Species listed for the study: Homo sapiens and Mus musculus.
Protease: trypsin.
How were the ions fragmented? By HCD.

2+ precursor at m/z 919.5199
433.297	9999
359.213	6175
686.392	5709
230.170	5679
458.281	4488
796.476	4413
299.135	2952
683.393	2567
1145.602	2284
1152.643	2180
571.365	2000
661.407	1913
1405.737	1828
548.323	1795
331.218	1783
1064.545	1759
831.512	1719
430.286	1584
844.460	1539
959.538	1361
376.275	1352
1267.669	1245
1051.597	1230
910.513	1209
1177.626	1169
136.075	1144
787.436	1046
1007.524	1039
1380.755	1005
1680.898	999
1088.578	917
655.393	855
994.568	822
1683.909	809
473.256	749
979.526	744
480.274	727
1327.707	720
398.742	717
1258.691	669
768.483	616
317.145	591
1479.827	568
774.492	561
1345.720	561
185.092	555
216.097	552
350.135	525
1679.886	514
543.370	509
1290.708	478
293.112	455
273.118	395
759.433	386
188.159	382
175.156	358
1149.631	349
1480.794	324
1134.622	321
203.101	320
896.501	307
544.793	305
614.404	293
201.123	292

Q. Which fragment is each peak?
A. y1 +K[TMT6plex] = 376.28, y2 +G = 433.30, y3 +D = 548.32, y4 +L = 661.41, y5 +I = 774.49, y6 +G = 831.51, y7 +Y = 994.57, y8 +G = 1051.60, y9 +T = 1152.64, y10 +D = 1267.67, y11 +I = 1380.76, y12 +V = 1479.83, b1 +[TMT6plex]-E = 359.21, b2 +V = 458.28, b3 +I = 571.37, b4 +D = 686.39, b5 +T = 787.44, b6 +G = 844.46, b7 +Y = 1007.52, b8 +G = 1064.55, b9 +I = 1177.63, b10 +L = 1290.71, b11 +D = 1405.74, a1 = 331.22, a2 = 430.29, a3 = 543.37, a7 = 979.53, a9 = 1149.63, p-H2O^2+ = 910.51, Imm-Y = 136.08, whole tag = 230.17

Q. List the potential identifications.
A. [TMT6plex]-EVIDTGYGILDGK[TMT6plex]
Match confidence: 99%

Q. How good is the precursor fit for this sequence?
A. Expected m/z 919.5192; deviation +0.7 ppm.

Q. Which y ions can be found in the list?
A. y1, y2, y3, y4, y5, y6, y7, y8, y9, y10, y11 and y12.

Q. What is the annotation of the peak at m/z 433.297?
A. m/z 433.297: y2, the last 2 residues (GK), charge 1+.

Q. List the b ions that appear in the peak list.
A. b1, b2, b3, b4, b5, b6, b7, b8, b9, b10 and b11.